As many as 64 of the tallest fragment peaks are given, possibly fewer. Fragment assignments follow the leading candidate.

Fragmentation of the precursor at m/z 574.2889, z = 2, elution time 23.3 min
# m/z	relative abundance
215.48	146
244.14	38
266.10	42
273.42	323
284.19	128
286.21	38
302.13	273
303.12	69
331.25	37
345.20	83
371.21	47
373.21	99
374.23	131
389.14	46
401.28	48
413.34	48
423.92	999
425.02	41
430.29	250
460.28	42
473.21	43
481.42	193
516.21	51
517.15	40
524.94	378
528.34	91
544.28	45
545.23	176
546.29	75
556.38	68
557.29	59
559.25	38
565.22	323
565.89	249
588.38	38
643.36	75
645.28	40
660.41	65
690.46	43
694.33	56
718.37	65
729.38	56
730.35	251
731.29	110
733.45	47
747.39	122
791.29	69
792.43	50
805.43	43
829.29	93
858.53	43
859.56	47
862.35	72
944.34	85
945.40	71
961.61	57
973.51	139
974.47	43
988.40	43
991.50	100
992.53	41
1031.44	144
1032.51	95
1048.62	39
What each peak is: 423.92 = y7(2+), 524.94 = y9(2+), 565.22 = parent-H2O(2+), 302.13 = b3, 730.35 = y6-NH3, 430.29 = y3, 481.42 = y8(2+), 545.23 = y4, 1031.44 = y9-NH3, 973.51 = b9, 374.23 = y6(2+), 284.19 = b3-H2O, 747.39 = y6, 731.29 = y6-NH3 M+1, 373.21 = a4, 1032.51 = y9-NH3 M+1, 528.34 = y4-NH3, 643.36 = y5-NH3, 546.29 = y4 M+1, 660.41 = y5, 718.37 = b7, 961.61 = y8, 729.38 = y6-H2O, 401.28 = b4, 413.34 = y3-NH3, 974.47 = b9 M+1, 460.28 = a5, 1048.62 = y9, 331.25 = y2
Potential peptides:
1. VSDVSDDVRR: very strong
Calculated monoisotopic mass: 1146.5629 Da; Mass error: +0.3 ppm; Backbone bonds with an ion: 9 of 9; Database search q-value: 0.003; Order not shown by the fragments: none

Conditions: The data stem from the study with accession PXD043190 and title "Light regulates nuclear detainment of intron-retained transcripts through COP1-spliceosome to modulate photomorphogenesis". The sample was taken from Arabidopsis thaliana. enzyme=trypsin. Spectra were acquired by HCD fragmentation; the instrument was Orbitrap Fusion. Expect fragment mass errors of up to 0.5 m/z.